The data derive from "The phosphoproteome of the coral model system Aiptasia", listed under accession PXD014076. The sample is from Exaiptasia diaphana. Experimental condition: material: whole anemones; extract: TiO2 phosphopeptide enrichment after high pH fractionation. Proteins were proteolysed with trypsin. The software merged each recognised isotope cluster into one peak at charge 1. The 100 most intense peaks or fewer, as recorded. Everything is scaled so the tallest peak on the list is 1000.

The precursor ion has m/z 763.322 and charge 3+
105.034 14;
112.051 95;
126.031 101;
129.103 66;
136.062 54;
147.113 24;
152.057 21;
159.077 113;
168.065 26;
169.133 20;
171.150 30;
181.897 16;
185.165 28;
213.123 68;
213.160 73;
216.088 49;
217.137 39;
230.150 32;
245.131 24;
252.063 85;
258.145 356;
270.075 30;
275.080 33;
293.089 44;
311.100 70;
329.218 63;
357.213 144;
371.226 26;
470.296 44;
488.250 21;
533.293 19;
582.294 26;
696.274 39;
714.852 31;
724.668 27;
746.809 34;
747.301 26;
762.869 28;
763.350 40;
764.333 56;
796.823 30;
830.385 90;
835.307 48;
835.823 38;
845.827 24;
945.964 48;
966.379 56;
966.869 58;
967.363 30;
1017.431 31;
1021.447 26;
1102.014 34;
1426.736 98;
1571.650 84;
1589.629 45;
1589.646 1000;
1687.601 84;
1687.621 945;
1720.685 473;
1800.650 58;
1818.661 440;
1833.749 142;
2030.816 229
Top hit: TGVVIMPTGES[Phospho]DDEEDEEKK [highly likely]
Elemental formula: C90H147N22O43PS; Calculated mass: 2286.9451 Da; Backbone bonds with an ion: 7 of 19; Protein: PRKC apoptosis WT1 regulator protein (A0A913XDH6); Observed mass: 2286.944 Da; Termini: one end was not made by the enzyme; Stretches of unproven order: T1-G2, P7-D16, E17-K19
Interpreted peaks:
ion	m/z
y1	147.113
y4	533.293
y14	1687.621
y15	1818.661
y16++	966.379
y17	2030.816
b2	159.077
b3	258.145
b4	357.213
b5	470.296
y1-H2O	129.103
y12-H3PO4++	696.274
y14-H3PO4	1589.646
y14-H2O++	835.307
y15-H3PO4	1720.685
y15-H2O	1800.650
a3	230.150
a4	329.218
internal-VI-CO	185.165
internal-VI	213.160
internal-IM-CO	217.137
internal-IM	245.131